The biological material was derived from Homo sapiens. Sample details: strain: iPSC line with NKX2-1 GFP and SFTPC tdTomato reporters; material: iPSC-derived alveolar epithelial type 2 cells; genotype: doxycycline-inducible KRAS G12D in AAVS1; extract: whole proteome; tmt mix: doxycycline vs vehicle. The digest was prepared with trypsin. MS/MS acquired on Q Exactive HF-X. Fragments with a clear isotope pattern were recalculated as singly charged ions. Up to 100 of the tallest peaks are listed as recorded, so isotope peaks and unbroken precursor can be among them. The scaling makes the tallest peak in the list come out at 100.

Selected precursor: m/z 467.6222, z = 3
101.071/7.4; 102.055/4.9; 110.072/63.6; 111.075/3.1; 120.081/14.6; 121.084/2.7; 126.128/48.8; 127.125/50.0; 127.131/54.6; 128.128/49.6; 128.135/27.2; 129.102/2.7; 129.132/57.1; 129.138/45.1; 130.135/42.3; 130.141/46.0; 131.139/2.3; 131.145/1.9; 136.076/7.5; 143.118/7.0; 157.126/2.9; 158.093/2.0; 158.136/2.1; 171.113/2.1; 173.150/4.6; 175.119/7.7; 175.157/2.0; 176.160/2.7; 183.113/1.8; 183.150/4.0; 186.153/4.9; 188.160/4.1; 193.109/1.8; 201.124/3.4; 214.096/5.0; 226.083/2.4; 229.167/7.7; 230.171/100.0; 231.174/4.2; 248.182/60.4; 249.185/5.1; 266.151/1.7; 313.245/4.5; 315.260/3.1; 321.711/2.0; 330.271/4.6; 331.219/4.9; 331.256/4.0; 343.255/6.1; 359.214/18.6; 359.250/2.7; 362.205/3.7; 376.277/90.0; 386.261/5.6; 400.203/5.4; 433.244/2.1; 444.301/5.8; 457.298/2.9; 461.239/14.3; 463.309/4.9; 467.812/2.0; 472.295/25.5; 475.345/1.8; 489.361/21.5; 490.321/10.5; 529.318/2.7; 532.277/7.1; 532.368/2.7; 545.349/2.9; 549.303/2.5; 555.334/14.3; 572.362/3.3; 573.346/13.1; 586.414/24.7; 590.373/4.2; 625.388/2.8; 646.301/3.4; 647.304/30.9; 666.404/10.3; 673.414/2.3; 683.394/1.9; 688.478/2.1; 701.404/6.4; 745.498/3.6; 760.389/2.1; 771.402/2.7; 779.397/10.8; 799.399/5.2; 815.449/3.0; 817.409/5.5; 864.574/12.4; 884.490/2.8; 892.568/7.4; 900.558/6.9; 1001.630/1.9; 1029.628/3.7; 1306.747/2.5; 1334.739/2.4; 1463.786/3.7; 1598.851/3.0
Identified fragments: 376.277 = y1+ | 489.361 = y2+ | 586.414 = y3+ | 359.214 = b1+ | 472.295 = b2+ | 573.346 = b3+ | 701.404 = b4+ | 815.449 = b5+ | 359.250 = y1-NH3+ | 555.334 = b3-H2O+ | 683.394 = b4-H2O+ | 331.219 = a1+ | 444.301 = a2+ | 545.349 = a3+ | 673.414 = a4+ | 101.071 = imm(Q) | 102.055 = imm(E) | 230.171 = intact tag | 126.128 = reporter ion | 127.125 = reporter ion | 127.131 = reporter ion | 128.128 = reporter ion | 128.135 = reporter ion | 129.132 = reporter ion | 129.138 = reporter ion | 130.135 = reporter ion | 130.141 = reporter ion | 131.139 = reporter ion | 131.145 = reporter ion | 231.174 = intact tag iso1
Proposed sequence: (+229.16)-ELTQNPLK(+229.16), very high
PTMs: a TMT 6/10/11-plex tag on the N-terminus and a TMT 6/10/11-plex tag on K8
Calculated monoisotopic mass: 1399.8441 Da
Precursor error: +0.5 ppm
Intensity explained: 63%
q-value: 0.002
Precursor neutral mass: 1399.845 Da
Order taken from the database: none